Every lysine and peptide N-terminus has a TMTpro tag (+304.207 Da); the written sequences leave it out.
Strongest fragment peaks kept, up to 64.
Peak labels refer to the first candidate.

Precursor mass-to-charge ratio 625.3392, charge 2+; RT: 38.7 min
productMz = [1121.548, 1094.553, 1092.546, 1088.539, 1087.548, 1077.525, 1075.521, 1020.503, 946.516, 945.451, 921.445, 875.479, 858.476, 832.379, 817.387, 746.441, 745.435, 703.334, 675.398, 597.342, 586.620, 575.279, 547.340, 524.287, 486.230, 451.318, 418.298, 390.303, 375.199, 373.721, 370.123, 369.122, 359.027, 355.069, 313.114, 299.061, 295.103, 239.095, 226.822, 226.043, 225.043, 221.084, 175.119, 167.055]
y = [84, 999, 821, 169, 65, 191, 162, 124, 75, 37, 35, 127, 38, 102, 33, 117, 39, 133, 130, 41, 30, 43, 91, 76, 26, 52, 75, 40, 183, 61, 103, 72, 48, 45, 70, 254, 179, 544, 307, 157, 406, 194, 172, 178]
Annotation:
* 175.119 = y1
* 375.199 = y3
* 575.279 = y5
* 703.334 = y6
* 832.379 = y7
* 418.298 = b1
* 547.340 = b2
* 675.398 = b3
* 746.441 = b4
* 875.479 = b5
* 946.516 = b6
* 486.230 = y4-H2O
* 390.303 = a1
Ranked matches:
1) LEQAEAER (confidence 0.99)
Modified residues: only the fixed ones
Calculated mass: 1248.6635 Da
Bonds covered: 7 of 7
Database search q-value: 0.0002
Residues the ladder does not order: none

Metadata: Protease used: trypsin. Note that the instrument was Orbitrap Fusion Lumos.